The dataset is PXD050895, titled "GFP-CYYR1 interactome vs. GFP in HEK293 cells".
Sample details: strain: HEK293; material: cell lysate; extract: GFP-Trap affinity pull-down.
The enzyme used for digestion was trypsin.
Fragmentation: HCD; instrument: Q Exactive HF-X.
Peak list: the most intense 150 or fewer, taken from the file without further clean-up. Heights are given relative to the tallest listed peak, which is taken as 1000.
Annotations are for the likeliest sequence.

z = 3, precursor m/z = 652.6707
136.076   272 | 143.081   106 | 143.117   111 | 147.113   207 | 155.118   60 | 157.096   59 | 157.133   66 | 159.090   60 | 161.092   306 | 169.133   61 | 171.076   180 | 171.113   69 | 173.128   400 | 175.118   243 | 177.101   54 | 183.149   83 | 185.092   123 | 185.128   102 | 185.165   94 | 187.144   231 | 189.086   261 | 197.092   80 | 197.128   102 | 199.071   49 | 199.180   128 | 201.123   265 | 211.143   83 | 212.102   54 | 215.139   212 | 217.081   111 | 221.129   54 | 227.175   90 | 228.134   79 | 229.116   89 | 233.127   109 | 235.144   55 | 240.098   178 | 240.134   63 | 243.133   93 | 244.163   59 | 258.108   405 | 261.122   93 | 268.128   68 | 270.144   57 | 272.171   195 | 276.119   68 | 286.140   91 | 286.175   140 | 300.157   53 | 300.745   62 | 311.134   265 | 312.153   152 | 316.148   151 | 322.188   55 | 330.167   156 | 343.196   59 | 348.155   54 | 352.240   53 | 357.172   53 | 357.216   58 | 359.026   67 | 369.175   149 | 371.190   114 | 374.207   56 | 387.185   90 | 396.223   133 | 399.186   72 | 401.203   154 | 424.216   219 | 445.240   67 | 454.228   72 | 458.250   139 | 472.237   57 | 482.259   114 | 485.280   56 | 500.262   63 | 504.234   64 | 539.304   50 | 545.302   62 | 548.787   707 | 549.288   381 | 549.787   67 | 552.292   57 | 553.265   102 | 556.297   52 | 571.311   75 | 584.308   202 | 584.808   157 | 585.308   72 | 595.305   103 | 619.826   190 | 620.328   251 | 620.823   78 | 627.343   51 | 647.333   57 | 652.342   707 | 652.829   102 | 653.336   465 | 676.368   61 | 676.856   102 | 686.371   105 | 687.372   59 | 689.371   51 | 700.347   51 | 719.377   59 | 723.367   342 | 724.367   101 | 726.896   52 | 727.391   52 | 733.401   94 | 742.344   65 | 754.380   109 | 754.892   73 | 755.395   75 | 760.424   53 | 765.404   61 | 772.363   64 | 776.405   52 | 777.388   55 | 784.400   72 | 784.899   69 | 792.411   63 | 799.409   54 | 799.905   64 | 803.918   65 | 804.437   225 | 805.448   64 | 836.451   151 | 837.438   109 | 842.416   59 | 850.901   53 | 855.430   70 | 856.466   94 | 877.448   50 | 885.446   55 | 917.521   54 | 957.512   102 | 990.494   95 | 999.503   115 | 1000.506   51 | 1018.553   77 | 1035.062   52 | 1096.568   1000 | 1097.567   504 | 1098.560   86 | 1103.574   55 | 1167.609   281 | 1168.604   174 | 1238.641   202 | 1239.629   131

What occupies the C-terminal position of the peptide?
R (arginine).

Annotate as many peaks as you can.
| m/z | ion |
|---|---|
| 175.118 | y1 |
| 272.171 | y2 |
| 458.250 | y3 |
| 595.305 | y4 |
| 723.367 | y6 |
| 836.451 | y7 |
| 999.503 | y8 |
| 500.262 | y8(2+) |
| 1096.568 | y9 |
| 548.787 | y9(2+) |
| 1167.609 | y10 |
| 584.308 | y10(2+) |
| 1238.641 | y11 |
| 619.826 | y11(2+) |
| 676.368 | y12(2+) |
| 726.896 | y13(2+) |
| 784.400 | y14(2+) |
| 189.086 | b2 |
| 276.119 | b3 |
| 504.234 | b5 |
| 171.076 | b2-H2O |
| 258.108 | b3-H2O |
| 371.190 | b4-H2O |
| 700.347 | b7-H2O |
| 842.416 | b9-H2O |
| 161.092 | a2 |
| 143.081 | int. AA |
| 157.133 | int. LA-CO |
| 173.128 | int. SL-CO |
| 185.128 | int. LA |
| 187.144 | int. TL-CO |
| 197.128 | int. TL-H2O |
| 199.071 | int. DT-H2O |
| 201.123 | int. SL |
| 215.139 | int. TL |
| 217.081 | int. DT |
| 229.116 | int. LD |
| 233.127 | int. PY-CO |
| 240.134 | int. AAP |
| 261.122 | int. PY |
| 286.175 | int. TLA |
| 312.153 | int. LDT-H2O |
| 316.148 | int. SLD |
| 330.167 | int. LDT |
| 357.216 | int. TLAA |
| 374.207 | int. PYL |
| 401.203 | int. DTLA |
| 445.240 | int. APYL |
| 136.076 | immonium Y |
| 159.090 | immonium W |
| 549.288 | y9(2+) 13C |
| 549.787 | y9(2+) 13C2 |
| 584.808 | y10(2+) 13C |
| 585.308 | y10(2+) 13C2 |
| 620.328 | y11(2+) 13C |
| 724.367 | y6 13C |
| 784.899 | y14(2+) 13C |
| 1000.506 | y8 13C |
| 1097.567 | y9 13C |
| 1168.604 | y10 13C |

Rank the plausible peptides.
TSSLDTLAAPYLAGHWPR (0.99)

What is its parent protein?
Protein FAM117B (FAM117B, Q6P1L5), residues 218 to 235.

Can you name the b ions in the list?
b2, b3 and b5.